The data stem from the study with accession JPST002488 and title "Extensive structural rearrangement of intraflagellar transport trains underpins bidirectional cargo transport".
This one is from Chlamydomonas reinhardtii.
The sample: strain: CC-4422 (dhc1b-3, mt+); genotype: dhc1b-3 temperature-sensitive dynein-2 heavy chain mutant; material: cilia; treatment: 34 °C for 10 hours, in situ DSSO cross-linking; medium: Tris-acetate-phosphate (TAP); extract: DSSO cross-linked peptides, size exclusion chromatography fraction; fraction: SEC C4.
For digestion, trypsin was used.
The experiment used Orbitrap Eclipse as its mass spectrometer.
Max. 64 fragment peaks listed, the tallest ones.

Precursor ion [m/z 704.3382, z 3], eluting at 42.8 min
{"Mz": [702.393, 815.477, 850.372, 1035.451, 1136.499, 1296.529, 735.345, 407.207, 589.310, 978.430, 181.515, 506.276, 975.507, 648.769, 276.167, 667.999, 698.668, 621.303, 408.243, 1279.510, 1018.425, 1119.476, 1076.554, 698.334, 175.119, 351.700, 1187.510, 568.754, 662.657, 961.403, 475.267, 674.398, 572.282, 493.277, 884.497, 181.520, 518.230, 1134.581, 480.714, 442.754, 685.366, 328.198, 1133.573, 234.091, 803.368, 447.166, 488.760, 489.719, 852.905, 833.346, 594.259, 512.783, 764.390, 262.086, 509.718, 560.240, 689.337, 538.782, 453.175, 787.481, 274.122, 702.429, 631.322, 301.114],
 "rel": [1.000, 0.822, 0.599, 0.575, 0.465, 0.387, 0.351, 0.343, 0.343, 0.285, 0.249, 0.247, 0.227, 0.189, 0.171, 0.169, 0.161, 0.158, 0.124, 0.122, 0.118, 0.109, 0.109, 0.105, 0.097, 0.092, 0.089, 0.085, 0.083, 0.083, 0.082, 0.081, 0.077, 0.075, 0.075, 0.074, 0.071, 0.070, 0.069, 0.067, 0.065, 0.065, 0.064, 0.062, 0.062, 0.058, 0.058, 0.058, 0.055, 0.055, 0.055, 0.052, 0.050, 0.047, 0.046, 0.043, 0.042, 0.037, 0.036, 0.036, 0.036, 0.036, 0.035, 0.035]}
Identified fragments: y1 (175.119); internal-C(+57.02)T-CO (234.091); internal-C(+57.02)T (262.086); internal-IC(+57.02) (274.122); y2 (276.167); internal-GQD (301.114); b4 (328.198); b7^2 (351.700); y3 (407.207); b8^2 (408.243); internal-C(+57.02)TGQ (447.166); b5 (475.267); y8-H2O^2 (480.714); y8^2 (489.719); y4 (506.276); y9-NH3^2 (509.718); y9^2 (518.230); b10^2 (538.782); y10-NH3^2 (560.240); y10^2 (568.754); b6-NH3 (572.282); b6 (589.310); y5 (621.303); b12^2 (631.322); y11^2 (648.769); a7 (674.398); b7-NH3 (685.366); parent-H2O^3 (698.334); parent-NH3^3 (698.668); b7 (702.393); y6 (735.345); a8 (787.481); b15^2 (803.368); b8 (815.477); y7-NH3 (833.346); y7 (850.372); b16^2 (852.905); y8-NH3 (961.403); b9 (975.507); y8 (978.430); y9-NH3 (1018.425); y9 (1035.451); b10 (1076.554); y10-NH3 (1119.476); b11 (1133.573); b11 M+1 (1134.581); y10 (1136.499); y11-NH3 (1279.510); y11 (1296.529)
Candidate: KGAAFNLIC(+57.02)TGQDNDVMTR
Est. probability: 99%
Competing matches: -
Calculated monoisotopic mass: 2109.9936 Da
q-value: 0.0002
Taxon: Chlamydomonas reinhardtii
Order not fixed by the main ion series: K1-A4